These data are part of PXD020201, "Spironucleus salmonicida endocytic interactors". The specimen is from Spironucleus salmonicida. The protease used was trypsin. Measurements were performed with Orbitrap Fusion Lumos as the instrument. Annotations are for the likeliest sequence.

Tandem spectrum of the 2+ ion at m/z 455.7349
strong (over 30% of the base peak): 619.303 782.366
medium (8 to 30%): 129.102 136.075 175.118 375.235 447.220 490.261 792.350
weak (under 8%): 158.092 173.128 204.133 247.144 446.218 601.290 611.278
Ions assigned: 175.118 y1, 375.235 y3, 490.261 y4, 619.303 y5, 782.366 y6, 158.092 y1-17, 601.290 y5-18, 447.220 p-17^2, 136.075 Y immonium
Call: KYEDSIR [99%]
Modifications: none
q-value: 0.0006
Neutral mass: 909.455 Da
Order not fixed by the main ion series: S5-I6